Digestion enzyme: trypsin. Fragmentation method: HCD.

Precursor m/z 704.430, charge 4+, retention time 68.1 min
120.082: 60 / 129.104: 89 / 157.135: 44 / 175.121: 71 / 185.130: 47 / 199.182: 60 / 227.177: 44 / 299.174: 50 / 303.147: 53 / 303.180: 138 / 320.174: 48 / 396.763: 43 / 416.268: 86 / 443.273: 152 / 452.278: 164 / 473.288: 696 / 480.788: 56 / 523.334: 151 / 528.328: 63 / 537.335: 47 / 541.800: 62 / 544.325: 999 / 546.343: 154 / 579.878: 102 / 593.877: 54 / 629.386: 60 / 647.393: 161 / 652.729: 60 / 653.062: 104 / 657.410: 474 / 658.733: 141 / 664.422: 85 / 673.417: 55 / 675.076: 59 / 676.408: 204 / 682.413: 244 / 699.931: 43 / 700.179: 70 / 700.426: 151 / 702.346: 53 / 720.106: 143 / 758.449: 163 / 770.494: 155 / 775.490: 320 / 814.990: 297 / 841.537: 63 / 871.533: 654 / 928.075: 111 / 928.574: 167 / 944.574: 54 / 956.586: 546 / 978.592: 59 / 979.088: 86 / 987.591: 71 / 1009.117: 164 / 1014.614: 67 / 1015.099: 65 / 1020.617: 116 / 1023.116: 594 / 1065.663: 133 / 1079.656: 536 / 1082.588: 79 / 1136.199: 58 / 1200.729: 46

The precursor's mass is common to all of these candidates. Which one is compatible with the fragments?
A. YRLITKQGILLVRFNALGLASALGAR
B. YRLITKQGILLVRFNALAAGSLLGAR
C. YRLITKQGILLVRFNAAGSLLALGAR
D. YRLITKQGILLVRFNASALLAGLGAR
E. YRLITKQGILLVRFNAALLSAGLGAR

Select D (YRLITKQGILLVRFNASALLAGLGAR). The b and y ions that match come to 18 for A, 18 for B, 18 for C, 30 for D and 21 for E.

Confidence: 99%
Ion assignments: y6 544.33; y5 473.29; y17^2+ 871.53; b18^2+ 1023.12; y19^2+ 956.59; b19^2+ 1079.66; y7 657.41; b6 775.49; y16^2+ 814.99; b18^3+ 682.41; y10 928.57; b7^2+ 452.28; y15^2+ 758.45; b5 647.39; y8 770.49; b4 546.34; b7-H2O^2+ 443.27; parent-NH3^4+ iso1 700.43; b19^3+ 720.11; b17^3+ 658.73; y3 303.18; y20^2+ 1020.62; y18^2+ 928.08; y4 416.27; b17-NH3^2+ 979.09; b17^2+ 987.59; y1 175.12; parent-NH3^4+ 700.18; y9 841.54; imm. F 120.08; b5-H2O 629.39; internal LI-CO 199.18; b17-H2O^2+ 978.59; b20^2+ 1136.20; b8^2+ 480.79; b10^2+ 593.88; b2-NH3 303.15; internal QGI 299.17; b2 320.17; internal AL 185.13; b9^2+ 537.34; internal AL-CO 157.14; internal LI 227.18; parent-H2O^4+ 699.93